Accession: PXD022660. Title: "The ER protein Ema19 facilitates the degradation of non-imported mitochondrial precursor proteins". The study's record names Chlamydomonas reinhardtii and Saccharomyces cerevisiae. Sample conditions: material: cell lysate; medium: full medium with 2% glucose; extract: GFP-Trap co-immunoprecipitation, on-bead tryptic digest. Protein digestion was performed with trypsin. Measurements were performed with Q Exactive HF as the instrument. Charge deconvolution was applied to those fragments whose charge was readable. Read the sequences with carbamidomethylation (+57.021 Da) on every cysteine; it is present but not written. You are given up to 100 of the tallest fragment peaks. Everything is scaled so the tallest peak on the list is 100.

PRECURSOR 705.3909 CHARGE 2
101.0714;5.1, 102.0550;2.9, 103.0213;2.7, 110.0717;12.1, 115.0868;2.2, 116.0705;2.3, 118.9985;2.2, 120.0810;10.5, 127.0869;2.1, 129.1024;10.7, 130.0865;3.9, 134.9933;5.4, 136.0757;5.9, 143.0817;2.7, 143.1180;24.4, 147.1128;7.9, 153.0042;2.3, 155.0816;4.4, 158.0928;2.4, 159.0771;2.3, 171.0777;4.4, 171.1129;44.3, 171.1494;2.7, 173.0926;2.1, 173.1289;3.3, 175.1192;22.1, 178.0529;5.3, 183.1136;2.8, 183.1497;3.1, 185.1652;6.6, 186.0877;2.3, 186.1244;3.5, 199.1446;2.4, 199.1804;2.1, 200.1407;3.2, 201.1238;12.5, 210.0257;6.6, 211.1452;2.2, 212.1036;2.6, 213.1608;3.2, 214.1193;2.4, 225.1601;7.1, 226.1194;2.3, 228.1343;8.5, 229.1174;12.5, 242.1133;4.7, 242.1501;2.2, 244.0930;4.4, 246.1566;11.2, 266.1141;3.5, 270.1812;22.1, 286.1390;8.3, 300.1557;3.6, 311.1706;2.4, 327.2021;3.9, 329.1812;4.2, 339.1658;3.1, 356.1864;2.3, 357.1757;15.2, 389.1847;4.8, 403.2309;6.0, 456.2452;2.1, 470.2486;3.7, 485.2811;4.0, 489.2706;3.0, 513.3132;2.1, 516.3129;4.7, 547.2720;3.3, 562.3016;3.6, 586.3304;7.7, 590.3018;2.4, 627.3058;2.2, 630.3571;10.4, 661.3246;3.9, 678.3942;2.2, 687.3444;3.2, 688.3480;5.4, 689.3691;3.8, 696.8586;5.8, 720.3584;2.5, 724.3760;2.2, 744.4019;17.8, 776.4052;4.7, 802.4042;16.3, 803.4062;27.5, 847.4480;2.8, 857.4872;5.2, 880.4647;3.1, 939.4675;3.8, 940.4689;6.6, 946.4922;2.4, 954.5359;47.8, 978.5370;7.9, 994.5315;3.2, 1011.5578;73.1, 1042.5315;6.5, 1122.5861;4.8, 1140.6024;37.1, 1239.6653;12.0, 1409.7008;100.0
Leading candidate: AVVEGPLNNLVER 99%
Formula: C61H104N18O20; Theoretical neutral mass: 1408.7674 Da; Error: -0.1 ppm; Measured neutral mass: 1408.767 Da; Cleavage: one end was not made by the enzyme
Ion assignments: 102.0550 -> immonium E, 127.0869 -> int(GP-CO), 143.1180 -> a2, 155.0816 -> int(GP), 158.0928 -> y1-NH3, 171.1129 -> b2, 171.1494 -> int(VV-CO), 175.1192 -> y1, 183.1497 -> int(PL-CO), 185.1652 -> int(LV-CO), 199.1446 -> int(VV), 200.1407 -> int(LN-CO), 201.1238 -> int(VE-CO), 211.1452 -> int(PL), 213.1608 -> int(LV), 228.1343 -> int(LN), 229.1174 -> int(VE), 270.1812 -> b3, 286.1390 -> int(VEG), 327.2021 -> int(NLV), 403.2309 -> y3, 456.2452 -> b5, 516.3129 -> y4, 630.3571 -> y5, 744.4019 -> y6, 857.4872 -> y7, 954.5359 -> y8, 994.5315 -> y9-NH3, 1011.5578 -> y9, 1122.5861 -> y10-H2O, 1140.6024 -> y10, 1239.6653 -> y11